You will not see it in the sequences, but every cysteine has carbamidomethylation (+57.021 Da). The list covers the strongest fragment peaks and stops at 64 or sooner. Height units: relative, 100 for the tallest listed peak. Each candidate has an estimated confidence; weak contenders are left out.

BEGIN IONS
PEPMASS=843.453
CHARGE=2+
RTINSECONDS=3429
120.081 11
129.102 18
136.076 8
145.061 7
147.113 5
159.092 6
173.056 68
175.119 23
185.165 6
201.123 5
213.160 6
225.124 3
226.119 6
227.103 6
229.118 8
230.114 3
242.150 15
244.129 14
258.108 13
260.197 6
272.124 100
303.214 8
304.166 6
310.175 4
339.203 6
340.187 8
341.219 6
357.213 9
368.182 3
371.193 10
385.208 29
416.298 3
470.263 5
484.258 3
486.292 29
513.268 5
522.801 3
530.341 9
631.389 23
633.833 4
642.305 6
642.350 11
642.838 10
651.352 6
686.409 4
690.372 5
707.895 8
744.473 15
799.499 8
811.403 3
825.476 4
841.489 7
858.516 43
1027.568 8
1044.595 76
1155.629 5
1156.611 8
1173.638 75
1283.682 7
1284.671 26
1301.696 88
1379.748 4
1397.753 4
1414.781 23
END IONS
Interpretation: [+43.0058]-EVIQEWNLTNIKR
Match confidence: high
Not ruled out: none
Mods: carbamylation on the N-terminus
Calculated monoisotopic mass: 1684.8897 Da
Intensity explained: 83%
Source protein: Talin-1 (TLN1, Q9Y490)
Residues: 346-358
Measured neutral mass: 1684.891 Da
What each peak is:
ion	m/z
b2	272.124
y10	1301.696
y8	1044.595
y9	1173.638
b1	173.056
y7	858.516
b3	385.208
y10-NH3	1284.671
y11	1414.781
y1	175.119
y5	631.389
internal-IQ	242.150
y6	744.473
a2	244.129
internal-QE	258.108
y10-H2O^2+	642.350
internal-IQE	371.193
y10-NH3^2+	642.838
y4	530.341
a3	357.213
y2	303.214
y11^2+	707.895
y9-NH3	1156.611
y8-NH3	1027.568
a1	145.061
y7-NH3	841.489
y10-H2O	1283.682
internal-VI-CO	185.165
y10^2+	651.352
internal-VI	213.160
immonium W	159.092
internal-VIQ	341.219
b5	642.305
internal-VIQE	470.263
y9-H2O	1155.629
b4	513.268
y11-NH3	1397.753
y3	416.298
internal-QE-CO	230.114
y8^2+	522.801

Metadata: Organism of origin: Homo sapiens. Conditions of this sample: clinical group: histologically normal; time: adult; material: natural killer cells; extract: basic reversed-phase peptide fractionation; method: basic reversed-phase fractionation, LTQ Orbitrap Elite; fraction: 02. The peptides come from proteins digested with trypsin. Method used for fragmentation: HCD.